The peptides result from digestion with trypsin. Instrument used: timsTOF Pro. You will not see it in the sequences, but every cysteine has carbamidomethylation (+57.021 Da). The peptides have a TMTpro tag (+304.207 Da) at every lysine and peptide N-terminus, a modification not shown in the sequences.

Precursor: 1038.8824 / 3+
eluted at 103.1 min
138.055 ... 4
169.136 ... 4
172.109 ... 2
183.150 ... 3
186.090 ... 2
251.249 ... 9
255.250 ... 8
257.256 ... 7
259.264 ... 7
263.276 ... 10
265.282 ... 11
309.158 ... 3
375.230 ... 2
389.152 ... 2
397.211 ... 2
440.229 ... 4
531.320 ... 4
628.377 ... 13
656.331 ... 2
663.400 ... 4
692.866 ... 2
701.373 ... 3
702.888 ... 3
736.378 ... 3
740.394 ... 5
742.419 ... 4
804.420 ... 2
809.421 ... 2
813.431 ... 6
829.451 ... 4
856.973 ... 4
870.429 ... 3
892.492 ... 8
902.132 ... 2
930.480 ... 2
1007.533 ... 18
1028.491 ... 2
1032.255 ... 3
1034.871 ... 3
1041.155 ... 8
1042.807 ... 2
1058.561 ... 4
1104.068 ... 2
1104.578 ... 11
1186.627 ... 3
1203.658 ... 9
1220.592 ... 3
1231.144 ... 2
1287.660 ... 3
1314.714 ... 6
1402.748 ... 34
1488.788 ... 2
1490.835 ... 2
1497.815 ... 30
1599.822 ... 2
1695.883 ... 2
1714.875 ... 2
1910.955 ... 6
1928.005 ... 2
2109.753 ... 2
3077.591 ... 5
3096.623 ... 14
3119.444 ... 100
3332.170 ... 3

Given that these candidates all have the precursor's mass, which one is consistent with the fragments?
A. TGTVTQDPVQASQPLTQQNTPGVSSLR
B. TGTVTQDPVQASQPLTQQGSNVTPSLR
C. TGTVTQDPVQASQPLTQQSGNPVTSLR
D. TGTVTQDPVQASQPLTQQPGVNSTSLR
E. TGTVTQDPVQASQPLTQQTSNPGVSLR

Which one? E, TGTVTQDPVQASQPLTQQTSNPGVSLR.

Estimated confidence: 0.99
Matched peaks:
y3 +SLR	375.23
y5 +GV	531.32
y6 +P	628.38
y7 +N	742.42
y8 +S	829.45
y10 +QT	1058.56
y11 +Q	1186.63
y12 +T	1287.66
y14 +PL	1497.82
y15^2 +Q	813.43
b4	663.40
b6 +TQ	892.49
b7 +D	1007.53
b8 +P	1104.58
b9 +V	1203.66
b11 +QA	1402.75
b14 +SQP	1714.88
y14-18^2	740.39
y15-18^2	804.42
y16-17	1695.88
b13-18	1599.82